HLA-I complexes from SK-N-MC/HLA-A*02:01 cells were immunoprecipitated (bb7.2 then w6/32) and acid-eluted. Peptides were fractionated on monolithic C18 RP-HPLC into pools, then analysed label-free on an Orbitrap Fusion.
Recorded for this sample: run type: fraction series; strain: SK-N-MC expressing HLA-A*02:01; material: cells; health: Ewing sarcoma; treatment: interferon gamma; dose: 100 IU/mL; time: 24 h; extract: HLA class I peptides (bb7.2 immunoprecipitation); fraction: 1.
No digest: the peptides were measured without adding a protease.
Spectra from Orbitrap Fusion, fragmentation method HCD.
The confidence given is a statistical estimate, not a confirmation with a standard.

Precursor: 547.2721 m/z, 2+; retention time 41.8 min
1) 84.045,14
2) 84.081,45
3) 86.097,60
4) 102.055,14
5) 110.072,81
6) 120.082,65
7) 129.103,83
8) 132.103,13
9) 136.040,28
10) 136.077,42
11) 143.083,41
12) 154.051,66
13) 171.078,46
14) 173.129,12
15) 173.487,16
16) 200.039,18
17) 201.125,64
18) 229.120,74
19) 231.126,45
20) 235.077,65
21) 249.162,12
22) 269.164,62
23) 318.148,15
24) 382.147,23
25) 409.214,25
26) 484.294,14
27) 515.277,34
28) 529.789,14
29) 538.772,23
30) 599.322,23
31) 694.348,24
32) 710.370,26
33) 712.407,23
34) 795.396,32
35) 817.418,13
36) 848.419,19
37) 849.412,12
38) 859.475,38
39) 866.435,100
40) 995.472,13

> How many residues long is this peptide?
Number of residues: 9.

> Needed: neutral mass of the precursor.
1092.530 Da, obtained as 2 × (m/z − 1.00728).

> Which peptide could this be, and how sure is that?
SM(ox)FLDSKHL
Certainty: very high

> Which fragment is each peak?
| m/z | ion |
|---|---|
| 110.072 | imm(H) |
| 235.077 | b2 |
| 120.082 | imm(F) |
| 269.164 | y2 |
| 86.097 | imm(L/I) |
| 171.078 | b2-CH4SO |
| 84.081 | imm(K-NH3) |
| 859.475 | y7 |
| 515.277 | prec-CH4SO++ |
| 382.147 | b3 |
| 599.322 | y5 |
| 712.407 | y6 |
| 318.148 | b3-CH4SO |
| 484.294 | y4 |
| 132.103 | y1 |